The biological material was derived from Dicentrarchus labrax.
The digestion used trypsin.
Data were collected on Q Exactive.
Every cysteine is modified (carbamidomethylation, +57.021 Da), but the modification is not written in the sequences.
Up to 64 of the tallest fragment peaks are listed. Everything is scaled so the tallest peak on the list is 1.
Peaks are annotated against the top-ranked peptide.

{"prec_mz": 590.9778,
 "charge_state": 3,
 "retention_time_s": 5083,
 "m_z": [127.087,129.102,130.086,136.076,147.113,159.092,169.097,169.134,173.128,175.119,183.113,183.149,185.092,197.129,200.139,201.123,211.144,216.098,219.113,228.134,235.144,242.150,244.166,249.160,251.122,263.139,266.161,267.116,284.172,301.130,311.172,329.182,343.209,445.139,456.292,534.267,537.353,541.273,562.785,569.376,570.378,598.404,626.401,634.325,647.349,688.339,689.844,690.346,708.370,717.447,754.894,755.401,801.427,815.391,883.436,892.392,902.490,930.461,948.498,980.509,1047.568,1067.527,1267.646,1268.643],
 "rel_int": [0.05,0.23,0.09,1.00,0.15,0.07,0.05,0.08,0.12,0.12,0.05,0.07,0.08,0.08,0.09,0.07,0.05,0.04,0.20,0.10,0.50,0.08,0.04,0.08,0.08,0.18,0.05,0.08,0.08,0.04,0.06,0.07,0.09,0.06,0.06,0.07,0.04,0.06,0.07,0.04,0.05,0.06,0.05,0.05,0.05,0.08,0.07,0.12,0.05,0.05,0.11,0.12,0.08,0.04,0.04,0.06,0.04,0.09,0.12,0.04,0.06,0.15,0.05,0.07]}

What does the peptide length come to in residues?
14 residues long.

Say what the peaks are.
- imm. Y, 136.076
- a2, 235.144
- y1-H2O, 129.102
- b2, 263.139
- y1, 147.113
- y8, 1067.527
- int(SL-CO), 173.128
- y11-NH3 2+ isotope, 690.346
- y12 2+ isotope, 755.401
- y12 2+, 754.894
- y1-NH3, 130.086
- y7, 930.461
- y6, 801.427
- y5, 688.339
- int(LQ), 242.150
- y2, 284.172
- int(LQS), 329.182
- y11-NH3 2+, 689.844
- int(SL), 201.123
- y10 isotope, 1268.643
- y8 2+, 534.267
- y4, 541.273
- int(LQS-H2O), 311.172
- y10 2+, 634.325
- y2-H2O, 266.161
- y10, 1267.646
- int(SL-H2O), 183.113
- int(QS), 216.098

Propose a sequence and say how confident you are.
VYLQSLHELFEQHK
Conf.: very high

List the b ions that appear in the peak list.
b2.